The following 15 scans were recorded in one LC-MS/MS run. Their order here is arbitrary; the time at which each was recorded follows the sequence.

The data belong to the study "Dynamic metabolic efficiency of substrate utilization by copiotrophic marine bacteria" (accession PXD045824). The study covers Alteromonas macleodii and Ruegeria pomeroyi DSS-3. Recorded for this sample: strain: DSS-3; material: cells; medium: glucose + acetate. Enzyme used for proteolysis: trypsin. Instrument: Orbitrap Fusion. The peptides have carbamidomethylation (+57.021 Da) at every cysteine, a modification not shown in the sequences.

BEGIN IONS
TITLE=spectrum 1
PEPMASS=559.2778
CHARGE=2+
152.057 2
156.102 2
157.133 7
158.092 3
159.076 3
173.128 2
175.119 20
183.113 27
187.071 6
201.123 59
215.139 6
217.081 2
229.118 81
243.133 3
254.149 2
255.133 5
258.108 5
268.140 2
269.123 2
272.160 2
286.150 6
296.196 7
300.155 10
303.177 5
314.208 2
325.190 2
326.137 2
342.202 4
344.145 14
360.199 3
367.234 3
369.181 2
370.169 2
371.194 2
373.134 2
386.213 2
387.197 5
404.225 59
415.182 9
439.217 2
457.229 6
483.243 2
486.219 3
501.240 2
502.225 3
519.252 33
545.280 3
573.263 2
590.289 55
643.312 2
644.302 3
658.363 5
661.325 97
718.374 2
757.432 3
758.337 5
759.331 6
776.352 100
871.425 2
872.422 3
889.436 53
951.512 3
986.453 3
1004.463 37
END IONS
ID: LDLDAADTQR
Confidence in the match: 0.99
Marked peaks:
- 158.092: y1-NH3
- 159.076: internal DA-CO
- 175.119: y1
- 187.071: internal DA
- 201.123: a2
- 217.081: internal DT
- 229.118: b2
- 258.108: internal DAA
- 286.150: y2-NH3
- 300.155: internal LDA
- 303.177: y2
- 314.208: a3
- 342.202: b3
- 344.145: internal DLD
- 371.194: internal LDAA
- 373.134: internal DAAD
- 386.213: y3-H2O
- 387.197: y3-NH3
- 404.225: y3
- 415.182: internal DLDA
- 439.217: b4-H2O
- 457.229: b4
- 501.240: y4-H2O
- 502.225: y4-NH3
- 519.252: y4
- 573.263: y5-NH3
- 590.289: y5
- 643.312: y6-H2O
- 644.302: y6-NH3
- 661.325: y6
- 758.337: y7-H2O
- 759.331: y7-NH3
- 776.352: y7
- 871.425: y8-H2O
- 889.436: y8
- 986.453: y9-H2O
- 1004.463: y9
Probably mixed in: IEINEQGHVLANGQR, charge 3, m/z 559.96; its peaks: b2 243.133, y3 360.199, y5 545.280, y6 658.363, y7 757.432, y9 951.512
Recorded at 56.8 min

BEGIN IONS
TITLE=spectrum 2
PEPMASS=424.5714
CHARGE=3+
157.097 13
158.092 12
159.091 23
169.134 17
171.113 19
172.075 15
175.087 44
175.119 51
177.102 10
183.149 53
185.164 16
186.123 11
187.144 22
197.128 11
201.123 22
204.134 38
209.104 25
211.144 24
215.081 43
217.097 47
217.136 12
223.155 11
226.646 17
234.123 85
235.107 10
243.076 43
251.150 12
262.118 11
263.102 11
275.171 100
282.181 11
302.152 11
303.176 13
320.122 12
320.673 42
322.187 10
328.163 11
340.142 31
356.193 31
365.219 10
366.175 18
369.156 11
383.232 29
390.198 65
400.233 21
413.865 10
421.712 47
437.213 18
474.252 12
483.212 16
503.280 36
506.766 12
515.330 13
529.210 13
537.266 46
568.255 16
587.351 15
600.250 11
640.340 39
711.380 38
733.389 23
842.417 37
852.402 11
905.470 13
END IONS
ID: GVPIATPVFDGAK
Confidence in the match: 0.99
Marked peaks:
- 157.097: b2
- 201.123: y2-NH3
- 275.171: y3
- 390.198: y4
- 537.266: y5
- 733.389: y7
- 905.470: y9
Probably mixed in: NFGIMAHIDAGK, charge 3, m/z 425.22; its peaks: y2 204.134, b2 262.118, y5 503.280, y6 640.340, y7 711.380, y8 842.417
Recorded at 83.4 min

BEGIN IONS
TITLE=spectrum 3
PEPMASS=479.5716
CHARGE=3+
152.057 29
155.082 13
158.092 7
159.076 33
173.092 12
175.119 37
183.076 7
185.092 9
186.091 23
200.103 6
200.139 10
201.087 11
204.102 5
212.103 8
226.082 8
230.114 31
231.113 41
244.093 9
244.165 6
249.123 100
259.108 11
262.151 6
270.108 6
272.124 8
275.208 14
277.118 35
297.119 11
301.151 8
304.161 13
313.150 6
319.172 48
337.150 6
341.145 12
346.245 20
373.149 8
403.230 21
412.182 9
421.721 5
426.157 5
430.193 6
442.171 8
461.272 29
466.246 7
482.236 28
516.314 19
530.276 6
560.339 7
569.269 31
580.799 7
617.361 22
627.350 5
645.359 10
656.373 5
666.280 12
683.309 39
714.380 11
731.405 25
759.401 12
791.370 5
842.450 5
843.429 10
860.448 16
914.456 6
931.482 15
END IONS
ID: FETGAAENGVDAKK
Confidence in the match: 0.99
Marked peaks:
- 200.103: internal GAA
- 212.103: internal TGA-H2O
- 230.114: internal TGA
- 249.123: a2
- 259.108: b2-H2O
- 272.124: internal AAE
- 275.208: y2
- 277.118: b2
- 301.151: internal TGAA
- 346.245: y3
- 421.721: y8-H2O²⁺
- 461.272: y4
- 466.246: y9²⁺
- 530.276: y11²⁺
- 560.339: y5
- 580.799: y12²⁺
- 617.361: y6
- 714.380: y7-NH3
- 731.405: y7
- 860.448: y8
- 914.456: y9-NH3
- 931.482: y9
Probably mixed in: EFNSYGSR, charge 2, m/z 480.21; its peaks: y1 175.119, y2 262.151, y3 319.172, y4 482.236, y5 569.269, y6 683.309
Recorded at 39.5 min

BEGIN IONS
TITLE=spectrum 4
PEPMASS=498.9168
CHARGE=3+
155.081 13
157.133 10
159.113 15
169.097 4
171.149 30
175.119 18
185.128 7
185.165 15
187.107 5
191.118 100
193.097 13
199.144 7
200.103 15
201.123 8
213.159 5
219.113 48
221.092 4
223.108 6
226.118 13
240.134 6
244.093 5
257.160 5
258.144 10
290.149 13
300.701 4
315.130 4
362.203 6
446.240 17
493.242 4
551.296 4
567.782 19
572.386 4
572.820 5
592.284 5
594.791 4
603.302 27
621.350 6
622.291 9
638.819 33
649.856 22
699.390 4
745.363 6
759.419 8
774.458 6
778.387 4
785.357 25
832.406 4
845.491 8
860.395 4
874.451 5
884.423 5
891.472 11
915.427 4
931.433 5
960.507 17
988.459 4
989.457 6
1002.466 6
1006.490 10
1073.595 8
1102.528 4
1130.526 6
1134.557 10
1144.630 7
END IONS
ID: AFAAGADIREMSQK
Confidence in the match: 0.99
Marked peaks:
- 191.118: a2
- 200.103: internal AAG
- 219.113: b2
- 244.093: internal GAD
- 257.160: y2-H2O
- 258.144: y2-NH3
- 290.149: b3
- 315.130: internal AGAD
- 362.203: y3
- 446.240: y7²⁺
- 493.242: y4
- 567.782: y10²⁺
- 594.791: y11-NH3²⁺
- 603.302: y11²⁺
- 622.291: y5
- 638.819: y12²⁺
- 778.387: y6
- 874.451: y7-NH3
- 891.472: y7
- 1006.490: y8
- 1134.557: y10
Recorded at 65.6 min

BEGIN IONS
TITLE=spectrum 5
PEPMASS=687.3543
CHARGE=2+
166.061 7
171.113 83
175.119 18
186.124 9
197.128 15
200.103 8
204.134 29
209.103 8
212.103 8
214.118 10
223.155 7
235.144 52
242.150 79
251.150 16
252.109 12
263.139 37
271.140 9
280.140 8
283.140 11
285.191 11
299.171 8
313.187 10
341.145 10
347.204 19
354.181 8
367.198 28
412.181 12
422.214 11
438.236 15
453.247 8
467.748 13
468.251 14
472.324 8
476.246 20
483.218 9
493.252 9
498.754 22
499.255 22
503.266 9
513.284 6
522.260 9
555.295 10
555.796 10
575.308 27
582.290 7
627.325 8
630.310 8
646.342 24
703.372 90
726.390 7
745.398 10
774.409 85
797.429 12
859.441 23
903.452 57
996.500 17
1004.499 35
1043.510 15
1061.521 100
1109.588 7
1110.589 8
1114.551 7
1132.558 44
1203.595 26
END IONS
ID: VAAAGTEAGAVETAR
Confidence in the match: 0.99
Marked peaks:
- 171.113: b2
- 175.119: y1
- 200.103: internal AAG
- 214.118: internal AAA
- 242.150: b3
- 271.140: internal AAAG
- 285.191: a4
- 299.171: internal AGAV
- 313.187: b4
- 347.204: y3
- 453.247: b6-H2O
- 476.246: y4
- 522.260: y11-H2O²⁺
- 575.308: y5
- 582.290: b7-H2O
- 703.372: y7
- 774.409: y8
- 903.452: y9
- 1004.499: y10
- 1043.510: y11-H2O
- 1061.521: y11
- 1114.551: y12-H2O
- 1132.558: y12
- 1203.595: y13
Probably mixed in: YVIHNVAHAYGK, charge 2, m/z 686.36; its peaks: y2 204.134, b2 263.139, y3 367.198, y4 438.236, b4 513.284, b5 627.325, b6 726.390, y7 745.398, b7 797.429, y8 859.441, y9 996.500, y10 1109.588
Recorded at 45.1 min

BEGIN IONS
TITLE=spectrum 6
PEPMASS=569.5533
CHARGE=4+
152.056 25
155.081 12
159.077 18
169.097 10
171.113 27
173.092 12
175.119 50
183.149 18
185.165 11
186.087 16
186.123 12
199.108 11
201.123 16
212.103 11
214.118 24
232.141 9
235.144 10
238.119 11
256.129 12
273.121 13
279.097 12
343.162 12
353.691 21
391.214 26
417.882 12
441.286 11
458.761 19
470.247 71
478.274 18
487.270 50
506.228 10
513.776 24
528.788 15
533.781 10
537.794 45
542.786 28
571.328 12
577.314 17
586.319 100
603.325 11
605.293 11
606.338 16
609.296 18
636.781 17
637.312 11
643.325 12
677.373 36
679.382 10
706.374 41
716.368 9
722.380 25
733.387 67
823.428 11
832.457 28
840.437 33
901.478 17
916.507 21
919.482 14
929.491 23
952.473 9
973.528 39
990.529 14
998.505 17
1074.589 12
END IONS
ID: KVNVEYVSANPTGPLHVGHTR
Confidence in the match: 0.99
Marked peaks:
- 155.081: internal GP
- 159.077: internal SA
- 171.113: internal PT-CO
- 175.119: y1
- 186.087: internal AN
- 186.123: internal VN-CO
- 199.108: internal PT
- 212.103: internal NP
- 214.118: internal VN
- 238.119: internal PTG-H2O
- 256.129: internal PTG
- 273.121: internal SAN
- 343.162: internal NVE
- 353.691: y6²⁺
- 391.214: y11³⁺
- 441.286: b4
- 458.761: y8²⁺
- 470.247: y4
- 478.274: y9-H2O²⁺
- 487.270: y9²⁺
- 506.228: internal NVEY
- 528.788: y10-H2O²⁺
- 537.794: y10²⁺
- 577.314: y11-H2O²⁺
- 586.319: y11²⁺
- 603.325: internal PTGPLH
- 643.325: b12-NH3²⁺
- 706.374: y6
- 716.368: y20³⁺
- 722.380: y14²⁺
- 733.387: b6
- 832.457: b7
- 901.478: b8-H2O
- 916.507: y8
- 919.482: b8
- 973.528: y9
- 990.529: b9
- 1074.589: y10
Recorded at 64.4 min

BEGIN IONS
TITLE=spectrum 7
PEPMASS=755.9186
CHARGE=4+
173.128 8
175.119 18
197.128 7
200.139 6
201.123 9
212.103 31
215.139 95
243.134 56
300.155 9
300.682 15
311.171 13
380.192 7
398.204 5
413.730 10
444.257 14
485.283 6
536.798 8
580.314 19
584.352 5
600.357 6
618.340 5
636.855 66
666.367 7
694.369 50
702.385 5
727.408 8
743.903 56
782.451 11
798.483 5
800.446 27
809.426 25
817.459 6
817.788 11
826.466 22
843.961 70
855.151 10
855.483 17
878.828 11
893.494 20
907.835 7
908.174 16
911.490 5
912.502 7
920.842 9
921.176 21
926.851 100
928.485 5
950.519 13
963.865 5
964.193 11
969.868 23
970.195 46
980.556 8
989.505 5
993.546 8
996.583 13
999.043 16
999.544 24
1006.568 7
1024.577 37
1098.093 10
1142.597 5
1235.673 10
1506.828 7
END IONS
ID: LEGSAIRVPTPNVSLVDLSFVPERPATR
Confidence in the match: 0.99
Marked peaks:
- 173.128: internal SL-CO
- 175.119: y1
- 197.128: internal VP
- 201.123: internal SL
- 212.103: internal PN
- 215.139: a2
- 243.134: b2
- 300.155: b3
- 300.682: y5²⁺
- 311.171: internal PNV
- 398.204: internal PNVS
- 413.730: y7²⁺
- 444.257: y4
- 536.798: y9²⁺
- 580.314: y10²⁺
- 600.357: y5
- 618.340: b12²⁺
- 636.855: y11²⁺
- 666.367: y18³⁺
- 694.369: y12²⁺
- 702.385: b14-H2O²⁺
- 727.408: b7
- 743.903: y13²⁺
- 800.446: y14²⁺
- 809.426: y7-NH3
- 817.459: b16²⁺
- 843.961: y15²⁺
- 855.151: y23³⁺
- 855.483: y23³⁺ iso1
- 878.828: y24³⁺
- 893.494: y16²⁺
- 907.835: y25³⁺
- 908.174: y25³⁺ iso1
- 926.851: y26³⁺
- 950.519: y17²⁺
- 969.868: y27³⁺
- 970.195: y27³⁺ iso1
- 996.583: a10
- 999.043: y18²⁺
- 999.544: y18²⁺ iso1
- 1006.568: b10-H2O
- 1024.577: b10
- 1142.597: y10-NH3
- 1235.673: b12
Recorded at 116.2 min

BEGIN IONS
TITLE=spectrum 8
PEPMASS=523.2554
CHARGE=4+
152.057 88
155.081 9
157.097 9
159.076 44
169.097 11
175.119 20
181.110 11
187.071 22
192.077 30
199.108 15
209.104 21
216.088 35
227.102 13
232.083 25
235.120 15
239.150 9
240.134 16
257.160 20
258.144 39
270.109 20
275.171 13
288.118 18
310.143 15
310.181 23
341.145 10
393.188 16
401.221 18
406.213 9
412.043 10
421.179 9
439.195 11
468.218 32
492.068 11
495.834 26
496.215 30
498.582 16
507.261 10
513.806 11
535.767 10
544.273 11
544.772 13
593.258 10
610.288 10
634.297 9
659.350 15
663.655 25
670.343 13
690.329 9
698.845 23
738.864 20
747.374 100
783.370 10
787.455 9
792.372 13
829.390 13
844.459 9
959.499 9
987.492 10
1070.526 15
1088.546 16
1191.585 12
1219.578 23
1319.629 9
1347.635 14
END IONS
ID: TGETAHPGYDRPTSITMQK
Confidence in the match: 0.99
Marked peaks:
- 159.076: b2
- 257.160: y2-H2O
- 258.144: y2-NH3
- 270.109: b3-H2O
- 275.171: y2
- 288.118: b3
- 406.213: y3
- 439.195: internal ETAH
- 498.582: y13³⁺
- 507.261: y4
- 544.273: y14³⁺
- 593.258: b11²⁺
- 663.655: y18³⁺
- 670.343: y11²⁺
- 690.329: y12-NH3²⁺
- 698.845: y12²⁺
- 738.864: y13-NH3²⁺
- 747.374: y13²⁺
- 783.370: b15-H2O²⁺
- 792.372: b15²⁺
Recorded at 50.4 min

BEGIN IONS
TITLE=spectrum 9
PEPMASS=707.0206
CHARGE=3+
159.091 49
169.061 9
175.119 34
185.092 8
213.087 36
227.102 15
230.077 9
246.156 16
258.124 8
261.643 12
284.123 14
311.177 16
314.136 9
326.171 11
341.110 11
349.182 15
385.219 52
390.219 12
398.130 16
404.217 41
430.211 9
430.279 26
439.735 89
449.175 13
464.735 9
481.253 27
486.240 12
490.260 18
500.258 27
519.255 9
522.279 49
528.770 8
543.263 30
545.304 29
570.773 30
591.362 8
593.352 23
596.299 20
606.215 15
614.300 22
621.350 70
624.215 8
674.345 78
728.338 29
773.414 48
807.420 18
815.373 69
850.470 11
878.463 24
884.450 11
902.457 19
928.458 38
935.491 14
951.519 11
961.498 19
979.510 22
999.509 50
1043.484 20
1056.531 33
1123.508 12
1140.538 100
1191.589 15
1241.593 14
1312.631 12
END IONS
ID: RLDHVWATPDISNAGHSSR
Confidence in the match: 0.99
Marked peaks:
- 159.091: immonium W
- 175.119: y1
- 185.092: internal PD-CO
- 213.087: internal PD
- 258.124: internal WA
- 261.643: b4²⁺
- 311.177: b5²⁺
- 314.136: internal TPD
- 326.171: internal PDI
- 349.182: y3
- 385.219: b3
- 404.217: b6²⁺
- 439.735: b7²⁺
- 464.735: y9²⁺
- 481.253: b8-H2O²⁺
- 486.240: y4
- 490.260: b8²⁺
- 522.279: b4
- 543.263: y5
- 570.773: y11²⁺
- 593.352: a5
- 596.299: b10²⁺
- 614.300: y6
- 621.350: b5
- 728.338: y7
- 807.420: b6
- 815.373: y8
- 850.470: a7
- 878.463: b7
- 928.458: y9
- 951.519: a8
- 961.498: b8-H2O
- 979.510: b8
- 1043.484: y10
- 1123.508: y11-NH3
- 1140.538: y11
- 1191.589: b10
- 1241.593: y12
- 1312.631: y13
Probably mixed in: EGGDGPEVEDALAR, charge 2, m/z 707.82; its peaks: y2 246.156, y4 430.279, y5 545.304, y6 674.345, y7 773.414, y8 902.457, y9 999.509, y10 1056.531
Recorded at 65.3 min

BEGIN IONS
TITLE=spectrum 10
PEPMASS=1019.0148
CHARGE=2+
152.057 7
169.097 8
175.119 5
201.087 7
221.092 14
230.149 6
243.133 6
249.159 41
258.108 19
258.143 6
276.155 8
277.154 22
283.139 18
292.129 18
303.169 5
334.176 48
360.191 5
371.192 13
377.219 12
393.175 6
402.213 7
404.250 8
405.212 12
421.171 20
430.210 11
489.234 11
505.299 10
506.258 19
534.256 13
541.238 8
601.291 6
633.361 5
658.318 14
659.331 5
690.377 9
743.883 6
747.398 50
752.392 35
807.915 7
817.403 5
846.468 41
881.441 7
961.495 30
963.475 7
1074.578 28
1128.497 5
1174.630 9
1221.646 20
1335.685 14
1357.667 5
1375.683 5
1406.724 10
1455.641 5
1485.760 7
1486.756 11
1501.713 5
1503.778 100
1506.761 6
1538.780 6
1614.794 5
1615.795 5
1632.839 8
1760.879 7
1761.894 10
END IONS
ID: LYGAEPANFLDVGGGATKEK
Confidence in the match: 0.99
Marked peaks:
- 169.097: internal PA
- 201.087: internal AE
- 221.092: internal YG
- 230.149: internal TK
- 249.159: a2
- 258.108: internal GAE
- 258.143: y2-H2O
- 276.155: y2
- 277.154: b2
- 283.139: internal PAN
- 292.129: internal YGA
- 334.176: b3
- 377.219: a4
- 404.250: y3
- 405.212: b4
- 421.171: internal YGAE
- 430.210: internal PANF
- 505.299: y4
- 506.258: a5
- 534.256: b5
- 633.361: y6
- 658.318: internal PANFLD
- 690.377: y7
- 743.883: y15-NH3²⁺
- 747.398: y8
- 752.392: y15²⁺
- 807.915: y16-H2O²⁺
- 846.468: y9
- 881.441: b18²⁺
- 961.495: y10
- 1074.578: y11
- 1221.646: y12
- 1335.685: y13
- 1406.724: y14
- 1485.760: y15-H2O
- 1486.756: y15-NH3
- 1503.778: y15
- 1760.879: y18
- 1761.894: b18
Recorded at 89.1 min

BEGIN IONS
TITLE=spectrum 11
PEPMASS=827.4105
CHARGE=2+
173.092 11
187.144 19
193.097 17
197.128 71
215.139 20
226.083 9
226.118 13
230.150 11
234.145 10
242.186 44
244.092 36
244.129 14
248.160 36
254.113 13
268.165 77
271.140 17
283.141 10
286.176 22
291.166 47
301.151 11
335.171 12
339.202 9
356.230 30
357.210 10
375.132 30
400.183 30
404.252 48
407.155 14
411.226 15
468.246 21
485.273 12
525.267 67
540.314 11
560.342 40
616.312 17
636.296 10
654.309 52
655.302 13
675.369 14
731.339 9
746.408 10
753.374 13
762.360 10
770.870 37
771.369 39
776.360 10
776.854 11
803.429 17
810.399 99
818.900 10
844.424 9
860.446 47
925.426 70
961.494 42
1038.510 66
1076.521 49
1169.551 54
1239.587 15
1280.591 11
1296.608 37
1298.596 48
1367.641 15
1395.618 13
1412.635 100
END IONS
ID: IKNEMLDGVEGGYTK
Confidence in the match: 0.99
Marked peaks:
- 226.083: internal NE-H2O
- 230.150: y2-H2O
- 242.186: b2
- 244.092: internal NE
- 248.160: y2
- 339.202: b3-NH3
- 356.230: b3
- 375.132: internal NEM
- 407.155: internal EGGY
- 411.226: y3
- 468.246: y4
- 485.273: b4
- 525.267: y5
- 616.312: b5
- 636.296: y6-H2O
- 654.309: y6
- 753.374: y7
- 762.360: y14-NH3²⁺
- 770.870: y14²⁺
- 771.369: y14²⁺ iso1
- 810.399: y8
- 818.900: parent-NH3²⁺
- 844.424: b7
- 925.426: y9
- 1038.510: y10
- 1169.551: y11
- 1280.591: y12-H2O
- 1298.596: y12
- 1395.618: y13-NH3
- 1412.635: y13
Probably mixed in: LTAAGYDTGGADGVIGSK, charge 2, m/z 826.91; its peaks: b2 215.139, y2 234.145, b3 286.176, y3 291.166, y4 404.252, y6 560.342, y7 675.369, y8 746.408, y9 803.429, y10 860.446, y11 961.494, y12 1076.521, y13 1239.587, y14 1296.608, y15 1367.641
Recorded at 68.8 min

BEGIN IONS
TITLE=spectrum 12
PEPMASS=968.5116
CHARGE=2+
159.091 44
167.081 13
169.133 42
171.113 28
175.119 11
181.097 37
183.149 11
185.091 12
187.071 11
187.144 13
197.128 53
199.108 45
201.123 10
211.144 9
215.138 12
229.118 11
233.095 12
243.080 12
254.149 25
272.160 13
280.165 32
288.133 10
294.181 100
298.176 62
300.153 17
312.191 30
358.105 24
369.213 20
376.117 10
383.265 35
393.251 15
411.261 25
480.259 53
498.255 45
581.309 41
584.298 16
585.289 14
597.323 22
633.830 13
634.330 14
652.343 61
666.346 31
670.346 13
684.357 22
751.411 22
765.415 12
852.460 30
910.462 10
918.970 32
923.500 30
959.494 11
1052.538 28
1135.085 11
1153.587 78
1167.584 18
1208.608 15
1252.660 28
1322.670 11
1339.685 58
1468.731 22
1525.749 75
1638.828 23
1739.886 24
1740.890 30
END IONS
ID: VPTLGESVTEATVATWFK
Confidence in the match: 0.90
Marked peaks:
- 159.091: immonium W
- 169.133: a2
- 171.113: internal LG
- 181.097: internal PT-H2O
- 187.071: internal GE
- 187.144: internal TL-CO
- 197.128: b2
- 199.108: internal PT
- 201.123: internal VT
- 215.138: internal TL
- 254.149: internal TLG-H2O
- 272.160: internal TLG
- 280.165: b3-H2O
- 288.133: internal TW
- 294.181: y2
- 298.176: b3
- 300.153: internal LGE
- 312.191: internal PTL
- 369.213: internal PTLG
- 383.265: a4
- 393.251: b4-H2O
- 411.261: b4
- 480.259: y3
- 498.255: internal PTLGE
- 581.309: y4
- 585.289: internal PTLGES
- 597.323: b6
- 634.330: y5-H2O
- 652.343: y5
- 666.346: b7-H2O
- 670.346: y12²⁺
- 684.357: b7
- 751.411: y6
- 765.415: b8-H2O
- 852.460: y7
- 910.462: y17-NH3²⁺
- 918.970: y17²⁺
- 923.500: y8
- 959.494: parent-H2O²⁺
- 1052.538: y9
- 1153.587: y10
- 1167.584: b12-H2O
- 1252.660: y11
- 1322.670: y12-NH3
- 1339.685: y12
- 1468.731: y13
- 1525.749: y14
- 1638.828: y15
- 1739.886: y16
- 1740.890: y16 iso1
Recorded at 132.5 min

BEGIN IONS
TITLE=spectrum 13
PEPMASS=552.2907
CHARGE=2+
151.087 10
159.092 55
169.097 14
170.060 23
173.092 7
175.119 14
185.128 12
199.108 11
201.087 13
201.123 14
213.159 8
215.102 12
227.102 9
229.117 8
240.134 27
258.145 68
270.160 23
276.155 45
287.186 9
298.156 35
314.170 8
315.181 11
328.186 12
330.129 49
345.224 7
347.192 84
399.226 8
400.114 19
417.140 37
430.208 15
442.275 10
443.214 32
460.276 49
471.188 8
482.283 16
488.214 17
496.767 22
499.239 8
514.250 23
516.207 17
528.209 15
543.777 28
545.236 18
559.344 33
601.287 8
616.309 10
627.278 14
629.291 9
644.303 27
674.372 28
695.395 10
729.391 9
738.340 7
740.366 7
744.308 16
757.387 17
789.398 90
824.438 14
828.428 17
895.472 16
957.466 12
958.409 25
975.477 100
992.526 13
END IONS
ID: KWDDVLAEK
Confidence in the match: 0.99
Marked peaks:
- 159.092: immonium W
- 173.092: internal AE-CO
- 185.128: internal LA
- 201.087: internal AE
- 213.159: internal VL
- 215.102: internal DV
- 258.145: y2-H2O
- 276.155: y2
- 287.186: a2
- 298.156: b2-NH3
- 314.170: internal LAE
- 315.181: b2
- 328.186: internal DVL
- 330.129: internal DDV
- 347.192: y3
- 399.226: internal DVLA
- 417.140: internal WDD
- 430.208: b3
- 443.214: internal DDVL
- 460.276: y4
- 516.207: internal WDDV
- 528.209: b4-NH3
- 543.777: parent-NH3²⁺
- 545.236: b4
- 559.344: y5
- 616.309: a5
- 627.278: b5-NH3
- 644.303: b5
- 674.372: y6
- 729.391: a6
- 740.366: b6-NH3
- 757.387: b6
- 789.398: y7
- 828.428: b7
- 957.466: b8
- 975.477: y8
Probably mixed in: GSCRGPEVDIAAPAENVHVAR, charge 4, m/z 552.03; its peaks: y1 175.119, y3 345.224, y4 482.283, y6 695.395, b7 744.308, y7 824.438, y8 895.472, b9 958.409, y9 992.526
Recorded at 66.7 min

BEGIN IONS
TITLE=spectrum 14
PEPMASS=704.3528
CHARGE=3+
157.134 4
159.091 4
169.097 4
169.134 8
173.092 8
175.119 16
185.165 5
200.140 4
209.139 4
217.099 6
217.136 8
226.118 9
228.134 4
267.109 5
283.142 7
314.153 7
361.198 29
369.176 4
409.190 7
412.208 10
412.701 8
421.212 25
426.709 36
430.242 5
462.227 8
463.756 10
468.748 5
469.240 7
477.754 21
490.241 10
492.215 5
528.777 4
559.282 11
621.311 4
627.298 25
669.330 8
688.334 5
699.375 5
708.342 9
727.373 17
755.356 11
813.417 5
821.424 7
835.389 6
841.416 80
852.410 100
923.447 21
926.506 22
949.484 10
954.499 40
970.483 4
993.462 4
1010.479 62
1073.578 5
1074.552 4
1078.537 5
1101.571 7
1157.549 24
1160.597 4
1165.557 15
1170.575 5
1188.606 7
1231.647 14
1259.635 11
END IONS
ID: TATREPANLFSAPQHEWR
Confidence in the match: 0.99
Marked peaks:
- 159.091: immonium W
- 169.097: internal PA
- 173.092: b2
- 175.119: y1
- 200.140: internal NL-CO
- 226.118: internal PQ
- 228.134: internal NL
- 267.109: internal HE
- 283.142: internal PAN
- 314.153: y4²⁺
- 361.198: y2
- 369.176: y5-H2O²⁺
- 412.208: b8-H2O²⁺
- 412.701: b8-NH3²⁺
- 421.212: b8²⁺
- 426.709: y6²⁺
- 430.242: b4
- 462.227: y7²⁺
- 468.748: b9-H2O²⁺
- 469.240: b9-NH3²⁺
- 477.754: b9²⁺
- 490.241: y3
- 559.282: b5
- 621.311: b12-H2O²⁺
- 627.298: y4
- 699.375: a7
- 727.373: b7
- 755.356: y5
- 813.417: a8
- 835.389: y6-NH3
- 841.416: b8
- 852.410: y6
- 923.447: y7
- 926.506: a9
- 954.499: b9
- 993.462: y8-NH3
- 1010.479: y8
- 1073.578: a10
- 1101.571: b10
- 1157.549: y9
- 1188.606: b11
- 1231.647: a12
- 1259.635: b12
Recorded at 76.2 min

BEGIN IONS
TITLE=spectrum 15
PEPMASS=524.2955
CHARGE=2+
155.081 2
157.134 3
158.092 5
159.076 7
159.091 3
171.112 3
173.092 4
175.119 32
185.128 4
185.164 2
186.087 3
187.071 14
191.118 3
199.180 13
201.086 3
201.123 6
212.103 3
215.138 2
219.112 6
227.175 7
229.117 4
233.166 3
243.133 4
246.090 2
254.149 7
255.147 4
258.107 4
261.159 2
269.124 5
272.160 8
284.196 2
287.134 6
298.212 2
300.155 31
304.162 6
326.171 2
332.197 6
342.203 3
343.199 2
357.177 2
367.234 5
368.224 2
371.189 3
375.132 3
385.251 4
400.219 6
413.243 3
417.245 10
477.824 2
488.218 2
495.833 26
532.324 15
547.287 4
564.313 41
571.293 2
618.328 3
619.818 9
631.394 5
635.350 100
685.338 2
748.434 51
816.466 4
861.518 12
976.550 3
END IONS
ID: ADLLAFLER
Confidence in the match: 0.99
Marked peaks:
- 157.134: internal LA-CO
- 158.092: y1-NH3
- 159.076: a2
- 175.119: y1
- 185.128: internal LA
- 187.071: b2
- 191.118: internal AF-CO
- 199.180: internal LL-CO
- 201.123: internal DL-CO
- 215.138: internal LE-CO
- 219.112: internal AF
- 227.175: internal LL
- 229.117: internal DL
- 233.166: internal FL-CO
- 243.133: internal LE
- 261.159: internal FL
- 272.160: a3
- 287.134: y2-NH3
- 298.212: internal LLA
- 300.155: b3
- 304.162: y2
- 332.197: internal LAF
- 342.203: internal DLL
- 400.219: y3-NH3
- 413.243: b4
- 417.245: y3
- 547.287: y4-NH3
- 564.313: y4
- 618.328: y5-NH3
- 635.350: y5
- 748.434: y6
- 861.518: y7
- 976.550: y8
Recorded at 123.5 min